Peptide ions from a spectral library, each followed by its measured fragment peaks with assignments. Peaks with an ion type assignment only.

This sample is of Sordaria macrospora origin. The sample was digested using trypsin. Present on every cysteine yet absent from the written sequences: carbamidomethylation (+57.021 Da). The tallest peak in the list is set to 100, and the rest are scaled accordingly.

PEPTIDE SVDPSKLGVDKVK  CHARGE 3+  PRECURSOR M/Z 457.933
129.102 20 y1-H2O
130.086 3 y1-NH3
147.113 8 y1
159.113 100 a2
185.092 7 internal-PS
187.108 25 b2
213.087 4 internal-DP
216.134 5 internal-SK
244.130 2 internal-DK
246.180 5 y2
300.119 3 internal-DPS
302.135 5 b3
313.188 5 internal-PSK
357.557 3 y10(3+)
374.276 6 y3
426.270 6 internal-PSKL
428.214 3 internal-DPSK
443.790 3 y8(2+)
487.307 5 y9(2+)
489.303 4 y4
526.826 6 y10-H2O(2+)
584.343 3 y11-H2O(2+)
593.346 17 y11(2+)
645.394 23 y6
740.464 3 y7-H2O
758.477 24 y7
886.577 7 y8
973.608 8 y9
1070.661 65 y10
Conf.: almost certain, 99%

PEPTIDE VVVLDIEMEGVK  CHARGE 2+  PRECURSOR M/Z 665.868
129.102 2 y1-H2O
147.113 5 y1
171.149 83 a2
185.165 21 internal-VL-CO
199.144 100 b2
201.123 7 internal-LD-CO
213.159 8 internal-VL
229.118 6 internal-LD
286.137 3 internal-EGV
298.213 26 b3
303.203 11 y3
312.228 2 internal-VVL
328.186 8 internal-VLD
358.160 5 internal-DIE
414.235 2 y4-H2O
427.252 1 internal-VVLD
432.243 5 y4
471.248 2 internal-LDIE
489.200 2 internal-DIEM
526.320 2 b5
563.285 12 y5
692.326 17 y6
805.412 19 y7
920.439 65 y8
1033.522 47 y9
1132.592 53 y10
1231.652 2 y11
Conf.: almost certain, 99%

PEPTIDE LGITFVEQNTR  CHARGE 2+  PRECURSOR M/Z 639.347
101.071 7 immonium Q
120.081 9 immonium F
171.113 11 b2
175.119 10 y1
187.143 5 internal-IT-CO
215.139 10 internal-IT
221.128 14 internal-TF-CO
249.124 10 internal-TF
254.150 10 internal-GIT-H2O
272.160 14 internal-GIT
276.167 4 y2
284.198 7 b3
367.234 8 b4-H2O
385.244 10 b4
390.210 8 y3
419.227 7 internal-GITF
514.302 4 b5-H2O
518.266 22 y4
573.797 4 y10-H2O(2+)
629.304 4 y5-H2O
647.310 68 y5
746.378 83 y6
893.444 91 y7
976.485 5 y8-H2O
994.495 100 y8
1164.599 12 y10
Conf.: almost certain, 99%